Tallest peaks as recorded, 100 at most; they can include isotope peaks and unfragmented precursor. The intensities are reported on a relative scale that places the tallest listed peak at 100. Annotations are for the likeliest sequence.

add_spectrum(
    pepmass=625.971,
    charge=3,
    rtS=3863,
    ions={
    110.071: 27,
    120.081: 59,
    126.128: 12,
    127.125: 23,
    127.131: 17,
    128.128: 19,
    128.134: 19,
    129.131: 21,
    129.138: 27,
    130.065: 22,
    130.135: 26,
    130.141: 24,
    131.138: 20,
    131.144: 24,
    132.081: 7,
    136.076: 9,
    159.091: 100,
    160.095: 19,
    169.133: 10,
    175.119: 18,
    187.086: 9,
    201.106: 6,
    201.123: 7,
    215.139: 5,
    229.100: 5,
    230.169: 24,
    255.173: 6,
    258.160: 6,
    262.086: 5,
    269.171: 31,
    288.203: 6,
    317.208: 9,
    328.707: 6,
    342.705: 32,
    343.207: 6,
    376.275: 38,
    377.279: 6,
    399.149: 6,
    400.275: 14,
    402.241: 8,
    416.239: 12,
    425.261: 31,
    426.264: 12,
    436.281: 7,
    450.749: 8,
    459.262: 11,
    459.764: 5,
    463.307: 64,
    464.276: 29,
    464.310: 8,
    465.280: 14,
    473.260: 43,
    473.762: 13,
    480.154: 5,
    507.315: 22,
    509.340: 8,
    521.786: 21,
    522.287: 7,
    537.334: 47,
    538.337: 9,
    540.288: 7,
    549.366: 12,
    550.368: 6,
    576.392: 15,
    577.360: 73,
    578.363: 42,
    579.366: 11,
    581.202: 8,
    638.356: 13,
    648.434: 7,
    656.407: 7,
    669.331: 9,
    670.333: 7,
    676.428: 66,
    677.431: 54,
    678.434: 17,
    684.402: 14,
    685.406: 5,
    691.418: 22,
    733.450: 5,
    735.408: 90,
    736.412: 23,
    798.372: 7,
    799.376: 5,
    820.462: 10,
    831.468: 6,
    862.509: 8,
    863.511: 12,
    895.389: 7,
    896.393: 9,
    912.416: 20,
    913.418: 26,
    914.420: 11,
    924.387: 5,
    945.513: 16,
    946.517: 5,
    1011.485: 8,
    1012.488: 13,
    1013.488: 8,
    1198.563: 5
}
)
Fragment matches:
376.275 → y1 +K(+229.16)
463.307 → y2 +S
576.392 → y3 +I
691.418 → y4 +D
820.462 → y5 +E
262.086 → b2 +TC(+57.02)
581.202 → b5 +GFD
120.081 → immonium F
230.169 → whole tag
126.128 → tag reporter
127.125 → tag reporter
127.131 → tag reporter
128.128 → tag reporter
128.134 → tag reporter
129.131 → tag reporter
129.138 → tag reporter
130.135 → tag reporter
130.141 → tag reporter
131.138 → tag reporter
131.144 → tag reporter
377.279 → y1 isotope
464.310 → y2 isotope
Candidate sequences:
1) TC(+57.02)GFDFSGALEDISK(+229.16), high, 99%
Theoretical neutral mass: 1874.8923 Da
Matched intensity: 27%
Cleavages seen: 7 of 14
From protein: Aspartate aminotransferase, mitochondrial (Got2, P05202)
Location: 186-200
Precursor neutral mass: 1874.891 Da
Residues the ladder does not order: T1-C2, G3-D5, F6-L10

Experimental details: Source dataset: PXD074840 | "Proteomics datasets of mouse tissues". Taxon: Mus musculus. Sample details: strain: C57BL/6N; sex: male and female mixed in TMT set. Enzymatic digestion was performed using trypsin. The fragmentation method was HCD, and the measurements were made on Orbitrap Exploris 240.